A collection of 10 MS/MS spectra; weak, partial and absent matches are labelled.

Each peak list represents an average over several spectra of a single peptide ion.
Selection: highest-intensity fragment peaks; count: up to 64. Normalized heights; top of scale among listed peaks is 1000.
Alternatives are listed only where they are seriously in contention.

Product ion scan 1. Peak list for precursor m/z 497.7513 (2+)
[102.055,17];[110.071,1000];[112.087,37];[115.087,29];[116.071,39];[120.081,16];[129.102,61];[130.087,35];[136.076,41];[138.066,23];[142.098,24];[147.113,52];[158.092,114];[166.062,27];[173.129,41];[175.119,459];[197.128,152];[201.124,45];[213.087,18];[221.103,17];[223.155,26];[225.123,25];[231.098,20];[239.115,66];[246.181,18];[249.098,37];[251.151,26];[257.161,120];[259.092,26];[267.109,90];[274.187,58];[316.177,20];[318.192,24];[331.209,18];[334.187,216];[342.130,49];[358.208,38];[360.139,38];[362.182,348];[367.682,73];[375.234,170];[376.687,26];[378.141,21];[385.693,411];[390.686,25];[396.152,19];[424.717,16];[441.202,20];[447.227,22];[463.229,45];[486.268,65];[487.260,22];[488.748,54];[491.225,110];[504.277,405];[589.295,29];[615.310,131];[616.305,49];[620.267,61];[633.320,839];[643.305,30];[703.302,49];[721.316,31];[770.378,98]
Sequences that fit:
#1 E[Glu->pyro-Glu]LHEETVR: high, 99%
PTMs: cyclisation to pyroglutamate on E1 | Monoisotopic mass: 993.4880 Da | Organism: Escherichia coli
Marked peaks: Imm-E (102.055), Imm-H (110.071), Imm-R-NH3 (112.087), y1-NH3 (158.092), internal TV-CO (173.129), y1 (175.119), a2 (197.128), internal TV (201.124), internal ET-H2O (213.087), internal LH-CO (223.155), b2 (225.123), internal ET (231.098), internal HE-CO (239.115), internal HE-H2O (249.098), internal LH (251.151), y2-NH3 (257.161), internal EE (259.092), internal HE (267.109), y2 (274.187), a3 (334.187), internal EET-H2O (342.130), y3-NH3 (358.208), internal EET (360.139), b3 (362.182), y3 (375.234), y6-H2O 2+ (376.687), internal HEE-H2O (378.141), y6 2+ (385.693), internal HEE (396.152), a4 (463.229), y4-H2O (486.268), p-H2O 2+ (488.748), b4 (491.225), y4 (504.277), y5-H2O (615.310), y5-H2O isotope (616.305), b5 (620.267), y5 (633.320), b6-H2O (703.302), b6 (721.316), y6 (770.378)

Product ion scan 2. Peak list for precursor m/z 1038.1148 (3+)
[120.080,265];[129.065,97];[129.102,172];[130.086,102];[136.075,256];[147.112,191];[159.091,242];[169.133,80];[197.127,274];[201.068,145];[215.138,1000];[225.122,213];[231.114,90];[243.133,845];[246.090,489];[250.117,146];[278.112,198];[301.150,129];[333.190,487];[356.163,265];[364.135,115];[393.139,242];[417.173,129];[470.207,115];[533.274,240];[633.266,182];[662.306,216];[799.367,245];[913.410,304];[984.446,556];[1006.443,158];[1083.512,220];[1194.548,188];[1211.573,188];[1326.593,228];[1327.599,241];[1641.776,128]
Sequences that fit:
#1 E[Glu->pyro-Glu]LMNYDFTAQM[Oxidation]EN[Deamidated]SLDQVANHEAEWK: fairly high, 95%
PTMs: cyclisation to pyroglutamate on E1, oxidation on M11 and deamidation on N13 | Monoisotopic mass: 3111.3226 Da | Organism: Escherichia coli
Marked peaks: Imm-F (120.080), y1-H2O (129.102), y1-NH3 (130.086), Imm-Y (136.075), y1 (147.112), Imm-W (159.091), a2 (197.127), b2 (225.122), internal MN (246.090), internal NY-CO (250.117), internal NY (278.112), internal TAQ (301.150), y2 (333.190), b3 (356.163), internal NYD (393.139), b4 (470.207), y4 (533.274), b5 (633.266), y5 (662.306), y6 (799.367), y7 (913.410), y8 (984.446), y9 (1083.512), y10-NH3 (1194.548), y10 (1211.573), y11 (1326.593), y11 isotope (1327.599)

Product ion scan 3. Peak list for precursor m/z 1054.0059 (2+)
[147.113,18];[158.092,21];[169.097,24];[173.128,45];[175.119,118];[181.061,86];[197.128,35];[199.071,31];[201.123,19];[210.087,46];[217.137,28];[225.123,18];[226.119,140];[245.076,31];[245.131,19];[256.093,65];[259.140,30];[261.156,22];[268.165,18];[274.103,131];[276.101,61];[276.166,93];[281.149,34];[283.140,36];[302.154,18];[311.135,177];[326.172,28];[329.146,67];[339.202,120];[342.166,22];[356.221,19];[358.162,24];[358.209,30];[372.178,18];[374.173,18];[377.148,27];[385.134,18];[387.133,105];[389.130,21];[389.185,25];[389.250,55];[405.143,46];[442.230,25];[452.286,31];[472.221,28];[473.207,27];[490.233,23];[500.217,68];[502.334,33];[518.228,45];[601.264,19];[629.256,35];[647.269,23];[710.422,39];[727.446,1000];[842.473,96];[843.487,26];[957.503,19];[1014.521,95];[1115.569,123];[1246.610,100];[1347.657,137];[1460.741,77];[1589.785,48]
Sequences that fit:
#1 ESGMLELTMTGDDPQLITR: high, 99%
PTMs: none | Monoisotopic mass: 2105.9973 Da | Organism: Escherichia coli
Marked peaks: y1-NH3 (158.092), y1 (175.119), b2-H2O (199.071), internal ML-CO (217.137), internal PQ (226.119), internal ML (245.131), b3-H2O (256.093), y2-NH3 (259.140), b3 (274.103), internal SGM (276.101), y2 (276.166), internal GML (302.154), internal PQL (339.202), internal LEL (356.221), internal MLE (374.173), a4 (377.148), internal GDDP (385.134), b4-H2O (387.133), internal TGDD (389.130), internal SGML (389.185), y3 (389.250), b4 (405.143), internal PQLI (452.286), a5 (490.233), b5-H2O (500.217), y4 (502.334), b5 (518.228), b6-H2O (629.256), b6 (647.269), y6-NH3 (710.422), y6 (727.446), y7 (842.473), y7 isotope (843.487), y8 (957.503), y9 (1014.521), y10 (1115.569), y11 (1246.610), y12 (1347.657), y13 (1460.741), y14 (1589.785)

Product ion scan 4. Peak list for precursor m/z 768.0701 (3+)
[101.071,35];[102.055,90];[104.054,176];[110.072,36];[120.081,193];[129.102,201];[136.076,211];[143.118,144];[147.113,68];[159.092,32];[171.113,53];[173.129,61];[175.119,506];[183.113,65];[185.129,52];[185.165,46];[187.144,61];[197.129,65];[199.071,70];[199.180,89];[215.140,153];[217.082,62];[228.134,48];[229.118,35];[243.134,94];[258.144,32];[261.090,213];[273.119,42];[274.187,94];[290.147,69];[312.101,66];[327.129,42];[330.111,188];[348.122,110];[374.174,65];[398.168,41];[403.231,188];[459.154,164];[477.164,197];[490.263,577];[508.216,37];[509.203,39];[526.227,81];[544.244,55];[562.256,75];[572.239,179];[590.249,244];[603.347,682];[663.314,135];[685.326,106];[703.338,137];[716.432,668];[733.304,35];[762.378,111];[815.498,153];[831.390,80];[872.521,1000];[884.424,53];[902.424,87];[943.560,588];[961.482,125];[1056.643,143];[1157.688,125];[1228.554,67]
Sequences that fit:
#1 ESMEIIQAN[Deamidated]GATLAGVLISLDR: high, 99%
PTMs: deamidation on N9 | Monoisotopic mass: 2301.1886 Da | Organism: Escherichia coli
Marked peaks: Imm-Q (101.071), a1 (102.055), Imm-M (104.054), y1 (175.119), internal LA (185.129), internal TL-CO (187.144), internal TL-H2O (197.129), b2-H2O (199.071), internal TL (215.140), b2 (217.082), internal AGV (228.134), internal LD (229.118), internal EI (243.134), internal ME (261.090), y2-NH3 (273.119), y2 (290.147), b3-H2O (330.111), b3 (348.122), internal MEI (374.174), y3 (403.231), b4-H2O (459.154), b4 (477.164), y4 (490.263), a5 (562.256), b5-H2O (572.239), b5 (590.249), y5 (603.347), b6-H2O (685.326), b6 (703.338), y6 (716.432), y7 (815.498), b7 (831.390), y8 (872.521), b8-H2O (884.424), b8 (902.424), y9 (943.560), y10 (1056.643), y11 (1157.688), b12-H2O (1228.554)

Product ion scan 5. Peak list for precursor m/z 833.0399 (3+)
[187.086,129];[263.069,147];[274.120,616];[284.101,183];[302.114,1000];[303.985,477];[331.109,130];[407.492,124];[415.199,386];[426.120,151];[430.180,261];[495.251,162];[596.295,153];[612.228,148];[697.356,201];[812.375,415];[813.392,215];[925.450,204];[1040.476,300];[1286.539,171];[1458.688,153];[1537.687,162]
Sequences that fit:
#1 DWLVNM[Oxidation]SVWYM[Oxidation]DIDTTANYK: fairly high, 85%
#2 anything else: very low, 15%
PTMs: oxidation on M6 and oxidation on M11 | Monoisotopic mass: 2496.0977 Da | Organism: Escherichia coli
Marked peaks: internal M[Oxidation]D (263.069), a2 (274.120), b2-H2O (284.101), b2 (302.114), b3 (415.199), y4 (495.251), y5 (596.295), y6 (697.356), y7 (812.375), y7 isotope (813.392), y8 (925.450), y9 (1040.476)

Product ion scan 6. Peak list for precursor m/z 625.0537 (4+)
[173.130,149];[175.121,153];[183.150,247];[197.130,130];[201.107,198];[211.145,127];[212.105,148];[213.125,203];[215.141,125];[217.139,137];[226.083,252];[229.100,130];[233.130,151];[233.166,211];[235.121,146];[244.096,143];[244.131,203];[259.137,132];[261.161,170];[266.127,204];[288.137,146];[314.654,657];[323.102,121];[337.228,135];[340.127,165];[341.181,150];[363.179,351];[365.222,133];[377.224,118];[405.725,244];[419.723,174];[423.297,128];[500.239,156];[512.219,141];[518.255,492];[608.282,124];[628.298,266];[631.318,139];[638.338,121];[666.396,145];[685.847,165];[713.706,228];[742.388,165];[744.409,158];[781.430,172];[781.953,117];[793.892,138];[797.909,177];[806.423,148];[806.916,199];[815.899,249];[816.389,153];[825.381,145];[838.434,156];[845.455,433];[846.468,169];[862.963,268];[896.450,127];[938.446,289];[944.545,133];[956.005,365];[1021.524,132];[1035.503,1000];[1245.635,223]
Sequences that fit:
#1 ENN[Deamidated]PMWIQLHSHLDDSLYRK: fairly high, 90%
#2 EN[Deamidated]NPMWIQLHSHLDDSLYRK: very low, 10%
PTMs: deamidation on N3 | Monoisotopic mass: 2496.1856 Da | Organism: Escherichia coli
Marked peaks (first sequence): b2-H2O (226.083), b2 (244.096), y5 (666.396), y11 2+ (685.847), y17 3+ (713.706), y12 2+ (742.388), y6 (781.430), y13-NH3 2+ (797.909), y13 2+ (806.423), y13 2+ isotope (806.916), y14 2+ (862.963), y7 (896.450), y15 2+ (956.005), y16 2+ (1021.524)

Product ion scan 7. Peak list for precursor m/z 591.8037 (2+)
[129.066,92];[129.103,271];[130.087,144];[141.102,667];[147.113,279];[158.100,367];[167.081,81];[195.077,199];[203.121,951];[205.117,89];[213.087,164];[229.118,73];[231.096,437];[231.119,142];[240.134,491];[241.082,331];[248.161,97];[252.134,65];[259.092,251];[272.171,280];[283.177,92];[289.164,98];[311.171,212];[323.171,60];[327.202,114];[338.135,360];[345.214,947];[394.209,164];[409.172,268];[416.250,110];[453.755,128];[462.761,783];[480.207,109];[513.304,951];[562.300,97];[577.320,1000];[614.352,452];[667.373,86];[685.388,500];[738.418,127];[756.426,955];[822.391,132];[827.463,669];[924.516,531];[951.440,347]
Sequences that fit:
#1 EEPAAATPAPTK: high, 99%
PTMs: none | Monoisotopic mass: 1181.5928 Da
Marked peaks: y1-H2O (129.103), y1-NH3 (130.087), y1 (147.113), a2 (231.096), internal PAA (240.134), b2-H2O (241.082), y2 (248.161), b2 (259.092), internal PAAA (311.171), y3-H2O (327.202), b3-H2O (338.135), y3 (345.214), b4-H2O (409.172), y4 (416.250), y10-H2O 2+ (453.755), y10 2+ (462.761), b5-H2O (480.207), y5 (513.304), y6 (614.352), y7-H2O (667.373), y7 (685.388), y8-H2O (738.418), y8 (756.426), y9 (827.463), y10 (924.516)

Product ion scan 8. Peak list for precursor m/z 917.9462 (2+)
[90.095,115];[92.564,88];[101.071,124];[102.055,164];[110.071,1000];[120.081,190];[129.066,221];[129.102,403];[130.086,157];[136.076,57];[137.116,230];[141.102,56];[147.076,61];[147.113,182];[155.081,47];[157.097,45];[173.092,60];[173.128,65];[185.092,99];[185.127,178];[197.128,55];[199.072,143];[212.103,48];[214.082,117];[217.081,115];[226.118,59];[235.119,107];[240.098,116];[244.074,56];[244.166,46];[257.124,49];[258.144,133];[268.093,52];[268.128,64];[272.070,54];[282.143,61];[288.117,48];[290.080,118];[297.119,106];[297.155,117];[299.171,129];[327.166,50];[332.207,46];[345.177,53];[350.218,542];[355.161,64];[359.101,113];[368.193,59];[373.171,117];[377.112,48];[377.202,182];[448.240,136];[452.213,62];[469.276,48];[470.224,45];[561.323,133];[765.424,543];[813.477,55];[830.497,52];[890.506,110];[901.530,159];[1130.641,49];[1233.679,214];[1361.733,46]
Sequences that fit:
#1 EC[Carbamidomethyl]SEAQGKDVGIIATEK: high, 99%
PTMs: carbamidomethylation on C2 | Monoisotopic mass: 1833.8778 Da | Organism: Escherichia coli
Marked peaks: Imm-Q (101.071), a1 (102.055), y1-H2O (129.102), y1-NH3 (130.086), y1 (147.113), y2-H2O (258.144), b2-H2O (272.070), b2 (290.080), b3-H2O (359.101), b3 (377.112), y3 (377.202), y4 (448.240), y5 (561.323), y8-NH3 (813.477), y8 (830.497), y11 (1130.641)

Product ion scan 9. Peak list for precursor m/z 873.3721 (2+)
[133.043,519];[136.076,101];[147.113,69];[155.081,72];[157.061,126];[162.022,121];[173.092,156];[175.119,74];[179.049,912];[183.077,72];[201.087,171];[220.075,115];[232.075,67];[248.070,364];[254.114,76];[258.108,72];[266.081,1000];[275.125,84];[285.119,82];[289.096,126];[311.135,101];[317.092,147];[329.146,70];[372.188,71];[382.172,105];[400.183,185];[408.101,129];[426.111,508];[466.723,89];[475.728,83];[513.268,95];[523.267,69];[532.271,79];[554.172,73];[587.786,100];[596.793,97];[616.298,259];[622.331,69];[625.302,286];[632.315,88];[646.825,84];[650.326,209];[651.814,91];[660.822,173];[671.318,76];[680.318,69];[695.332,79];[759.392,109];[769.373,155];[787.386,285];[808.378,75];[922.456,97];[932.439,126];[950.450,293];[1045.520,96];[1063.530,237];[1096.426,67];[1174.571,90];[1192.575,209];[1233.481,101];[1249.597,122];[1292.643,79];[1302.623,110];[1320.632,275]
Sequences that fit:
#1 EAAGAIHHYLEGAC[Carbamidomethyl]SC[Carbamidomethyl]: high, 99%
PTMs: carbamidomethylation on C14 and carbamidomethylation on C16 | Monoisotopic mass: 1744.7297 Da
Marked peaks: Imm-C(cam) (133.043), Imm-Y (136.076), a2 (173.092), y1 (179.049), b2-H2O (183.077), b2 (201.087), internal AC[Carbamidomethyl] (232.075), y2-H2O (248.070), b3-H2O (254.114), internal EGA (258.108), y2 (266.081), internal HH (275.125), internal GAC[Carbamidomethyl] (289.096), b4-H2O (311.135), b4 (329.146), a5 (372.188), b5-H2O (382.172), b5 (400.183), y3-H2O (408.101), y3 (426.111), b9-H2O 2+ (466.723), b9 2+ (475.728), b6 (513.268), b10-H2O 2+ (523.267), b10 2+ (532.271), y5 (554.172), b11-H2O 2+ (587.786), b11 2+ (596.793), b12-H2O 2+ (616.298), a7 (622.331), b12 2+ (625.302), b7-H2O (632.315), b7 (650.326), b13-H2O 2+ (651.814), b13 2+ (660.822), a8 (759.392), b8-H2O (769.373), b8 (787.386), a9 (922.456), b9-H2O (932.439), b9 (950.450), b10-H2O (1045.520), b10 (1063.530), y9 (1096.426), b11-H2O (1174.571), b11 (1192.575), y10 (1233.481), b12 (1249.597), a13 (1292.643), b13-H2O (1302.623), b13 (1320.632)

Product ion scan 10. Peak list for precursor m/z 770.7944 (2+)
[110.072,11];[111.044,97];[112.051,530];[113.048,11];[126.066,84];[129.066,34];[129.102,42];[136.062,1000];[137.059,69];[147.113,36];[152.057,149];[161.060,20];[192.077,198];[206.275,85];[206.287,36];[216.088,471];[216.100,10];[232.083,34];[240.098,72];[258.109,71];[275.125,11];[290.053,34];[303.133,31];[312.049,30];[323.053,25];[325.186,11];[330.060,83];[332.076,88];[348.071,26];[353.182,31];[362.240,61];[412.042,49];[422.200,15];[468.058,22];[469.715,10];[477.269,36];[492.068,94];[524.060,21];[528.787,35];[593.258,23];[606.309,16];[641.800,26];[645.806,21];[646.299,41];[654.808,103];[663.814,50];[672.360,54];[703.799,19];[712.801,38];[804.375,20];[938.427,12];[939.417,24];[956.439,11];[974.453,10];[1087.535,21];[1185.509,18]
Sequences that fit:
#1 EQLS[Phospho]TS[Phospho]EEN[Deamidated]SKK: low, 50%
#2 EQLS[Phospho]T[Phospho]SEEN[Deamidated]SKK: very low, 25%
#3 EQLST[Phospho]S[Phospho]EEN[Deamidated]SKK: very low, 10%
Marked peaks (first sequence): y1-H2O (129.102), y1 (147.113), b2-H2O (240.098), b2 (258.109), b3-H2O (353.182), y3 (362.240), y4 (477.269), y10-H3PO4 2+ (593.258), y5 (606.309), y7-H3PO4 (804.375), y10-H3PO4 (1185.509)

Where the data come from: The origin of the sample is Escherichia coli. Fragmentation method: HCD.